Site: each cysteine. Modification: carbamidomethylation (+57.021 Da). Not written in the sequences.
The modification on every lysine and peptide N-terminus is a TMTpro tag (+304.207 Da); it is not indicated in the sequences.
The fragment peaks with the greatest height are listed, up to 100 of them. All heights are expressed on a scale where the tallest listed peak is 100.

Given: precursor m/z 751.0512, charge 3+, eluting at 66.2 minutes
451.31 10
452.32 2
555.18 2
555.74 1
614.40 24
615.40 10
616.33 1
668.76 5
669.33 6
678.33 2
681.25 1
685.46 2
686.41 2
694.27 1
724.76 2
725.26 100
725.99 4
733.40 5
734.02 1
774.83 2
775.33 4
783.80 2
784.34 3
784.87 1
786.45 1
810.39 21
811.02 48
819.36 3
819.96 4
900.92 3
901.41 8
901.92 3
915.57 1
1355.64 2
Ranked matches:
* CDITDAEQVETAYK | 0.90
PTMs: only the fixed ones | Elemental formula: C84[13C]14H157N19[15N]4O34S | Error: -0.8 ppm | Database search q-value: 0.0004 | From protein: 3-oxoacyl-[acyl-carrier-protein] reductase (KY5_1720c, A0A291Q5D0) | Protein's organism: Streptomyces formicae | Precursor neutral mass: 2250.132 Da
Marked peaks: y(1) (451.31), y(1) isotope (452.32), y(2) (614.40), y(2) isotope (615.40), b(9) 2+ (668.76), y(3) (685.46), b(10) 2+ (733.40), b(11)-H2O 2+ (774.83), b(11) 2+ (784.34), b(12)-H2O 2+ (810.39), b(12) 2+ (819.36), b(13) 2+ (901.41)

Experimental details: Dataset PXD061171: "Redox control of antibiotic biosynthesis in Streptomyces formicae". The sample was taken from Streptomyces formicae. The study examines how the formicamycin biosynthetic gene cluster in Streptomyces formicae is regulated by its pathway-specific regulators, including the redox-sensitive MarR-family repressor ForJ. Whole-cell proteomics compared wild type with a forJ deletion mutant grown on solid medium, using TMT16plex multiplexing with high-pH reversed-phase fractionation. Sample conditions: material: whole-cell biomass; medium: SFM agar; time: 5 days growth. The digest was prepared with trypsin. Fragmentation: CID; instrument: Orbitrap Eclipse. The fragment scans are low resolution (about ±0.5 m/z).